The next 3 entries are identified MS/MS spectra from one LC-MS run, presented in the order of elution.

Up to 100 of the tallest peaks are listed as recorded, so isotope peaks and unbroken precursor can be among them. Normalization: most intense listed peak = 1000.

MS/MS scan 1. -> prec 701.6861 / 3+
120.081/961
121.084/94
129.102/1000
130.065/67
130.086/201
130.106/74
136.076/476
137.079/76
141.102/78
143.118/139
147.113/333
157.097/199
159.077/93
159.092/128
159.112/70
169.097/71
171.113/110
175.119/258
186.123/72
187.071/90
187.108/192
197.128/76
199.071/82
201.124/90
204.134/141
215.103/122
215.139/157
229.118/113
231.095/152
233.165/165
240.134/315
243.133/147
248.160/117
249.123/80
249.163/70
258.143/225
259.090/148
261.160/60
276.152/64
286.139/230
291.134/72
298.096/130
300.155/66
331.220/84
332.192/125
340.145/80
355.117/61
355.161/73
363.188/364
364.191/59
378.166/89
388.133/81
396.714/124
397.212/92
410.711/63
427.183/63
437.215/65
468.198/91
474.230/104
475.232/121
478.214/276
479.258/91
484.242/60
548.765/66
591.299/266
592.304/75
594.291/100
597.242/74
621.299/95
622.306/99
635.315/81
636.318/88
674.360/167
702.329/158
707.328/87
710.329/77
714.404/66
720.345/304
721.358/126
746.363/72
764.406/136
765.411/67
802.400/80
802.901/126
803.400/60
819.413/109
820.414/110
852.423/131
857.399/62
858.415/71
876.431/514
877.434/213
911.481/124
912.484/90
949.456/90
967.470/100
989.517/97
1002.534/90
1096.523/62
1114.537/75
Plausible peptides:
  EKIC(cam)HGLEFLGVELDSEK (very high)
Peaks accounted for:
ion	m/z
y1-H2O	129.102
imm(F)	120.081
y8	876.431
y3	363.188
y1	147.113
b2-H2O	240.134
y6	720.345
y4	478.214
y5	591.299
int(GVE)	286.139
b2	258.143
y8 M+1	877.434
y1-NH3	130.086
y4-NH3(2+)	231.095
b8-H2O(2+)	475.232
b7-H2O	820.414
y7	819.413
b8	967.470
y9	989.517
imm(F) M+1	121.084
b8-H2O	949.456
b6-H2O	707.328
b9	1114.537
y5 M+1	592.304
y1-H2O M+1	130.106
y8-H2O	858.415
b9-H2O(2+)	548.765
int(GLE)	300.155
int(HGLE)	437.215
y2	276.152
b7-H2O(2+)	410.711
b9-H2O	1096.523
int(C(cam)HG)	355.117
b8(2+)	484.242
y3 M+1	364.191

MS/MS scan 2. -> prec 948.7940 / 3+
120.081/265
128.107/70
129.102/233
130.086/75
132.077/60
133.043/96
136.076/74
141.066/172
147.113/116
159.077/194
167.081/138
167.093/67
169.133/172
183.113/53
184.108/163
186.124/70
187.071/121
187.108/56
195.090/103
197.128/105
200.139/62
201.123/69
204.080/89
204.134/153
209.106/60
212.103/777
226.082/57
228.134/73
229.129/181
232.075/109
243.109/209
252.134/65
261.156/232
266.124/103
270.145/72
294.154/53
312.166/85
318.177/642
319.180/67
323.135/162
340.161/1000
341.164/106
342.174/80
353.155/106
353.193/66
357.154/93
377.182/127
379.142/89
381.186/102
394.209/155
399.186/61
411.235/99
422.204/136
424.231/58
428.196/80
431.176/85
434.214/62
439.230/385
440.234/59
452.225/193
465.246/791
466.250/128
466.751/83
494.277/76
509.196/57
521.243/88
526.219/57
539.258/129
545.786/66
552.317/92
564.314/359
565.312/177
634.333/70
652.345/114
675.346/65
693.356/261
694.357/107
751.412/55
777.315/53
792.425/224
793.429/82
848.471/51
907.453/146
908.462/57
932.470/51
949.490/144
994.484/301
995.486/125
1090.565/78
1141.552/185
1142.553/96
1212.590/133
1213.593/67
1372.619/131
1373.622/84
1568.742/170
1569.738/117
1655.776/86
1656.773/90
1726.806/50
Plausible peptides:
  GEPNQVISVGHASPVC(cam)AFSDVEVFGGGK (very high)
Peaks accounted for:
ion	m/z
int(PNQ)	340.161
y5	465.246
y4	318.177
int(PNQV)	439.230
y6	564.314
y10	994.484
imm(F)	120.081
y7	693.356
y1-H2O	129.102
y3	261.156
y8	792.425
a2	159.077
y11	1141.552
y6 M+1	565.312
y15	1568.742
y2	204.134
y9	907.453
y12	1212.590
y13	1372.619
y5 M+1	466.250
y10 M+1	995.486
b2	187.071
y15 M+1	1569.738
y1	147.113
y7 M+1	694.357
int(PNQ) M+1	341.164
int(GHAS)	353.155
int(GHA)	266.124
int(SVGH)	381.186
y11 M+1	1142.553
imm(C(cam))	133.043
int(PNQVI)	552.317
y16 M+1	1656.773
int(C(cam)AF)	379.142
y16	1655.776
int(SDVE)	431.176
y13 M+1	1373.622
y8 M+1	793.429
int(PVC(cam)A)	428.196
int(NQV)	342.174
y1-NH3	130.086
y2-H2O	186.124
y12 M+1	1213.593
y4 M+1	319.180
y7-H2O	675.346
int(PNQV) M+1	440.234
b5-NH3	509.196
y9 M+1	908.462
y2-NH3	187.108
int(VGH)	294.154
y17	1726.806

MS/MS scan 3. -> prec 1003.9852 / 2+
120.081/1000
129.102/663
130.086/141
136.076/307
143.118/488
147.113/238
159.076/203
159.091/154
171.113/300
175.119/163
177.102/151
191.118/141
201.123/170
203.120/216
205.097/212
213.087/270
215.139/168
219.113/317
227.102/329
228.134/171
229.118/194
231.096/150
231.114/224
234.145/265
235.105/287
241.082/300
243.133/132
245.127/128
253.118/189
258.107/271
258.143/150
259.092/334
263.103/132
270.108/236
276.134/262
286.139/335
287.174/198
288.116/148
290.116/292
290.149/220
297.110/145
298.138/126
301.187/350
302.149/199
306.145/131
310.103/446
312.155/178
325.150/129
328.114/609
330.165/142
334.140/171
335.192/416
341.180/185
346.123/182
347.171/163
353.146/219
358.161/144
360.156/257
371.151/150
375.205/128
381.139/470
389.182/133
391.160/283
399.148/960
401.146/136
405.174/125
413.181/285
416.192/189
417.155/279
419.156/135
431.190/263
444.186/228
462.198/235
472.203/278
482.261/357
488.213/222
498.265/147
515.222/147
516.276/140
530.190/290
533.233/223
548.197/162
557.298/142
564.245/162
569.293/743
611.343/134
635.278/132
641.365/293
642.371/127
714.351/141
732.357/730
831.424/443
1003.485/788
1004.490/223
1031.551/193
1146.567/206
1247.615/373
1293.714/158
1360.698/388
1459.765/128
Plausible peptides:
  EESAMVLTDSIVYSFTSK (very high)
Peaks accounted for:
ion	m/z
imm(F)	120.081
b4-H2O	399.148
y5	569.293
y6	732.357
y1-H2O	129.102
b3-H2O	328.114
y7	831.424
y3	335.192
y12	1360.698
y11	1247.615
y4	482.261
b2	259.092
imm(Y)	136.076
b2-H2O	241.082
int(SAM)	290.116
b5-H2O	530.190
y2	234.145
y1	147.113
y10	1146.567
b3	346.123
int(LTD-H2O)	312.155
b5	548.197
a2	231.096
int(LTD)	330.165
y6-H2O	714.351
y1-NH3	130.086
y9(2+)	516.276
int(ESAM)	419.156
int(SAMV)	389.182
y13	1459.765

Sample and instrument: Sample origin: Treponema denticola ATCC 35405. SDS-PAGE for 6 min, in-gel trypsin digestion, Orbitrap (Q Exactive) LC-MS/MS, label-free quantification with MaxQuant. The sample: strain: ATCC 35405. The digest was prepared with trypsin. MS instrument: Q Exactive.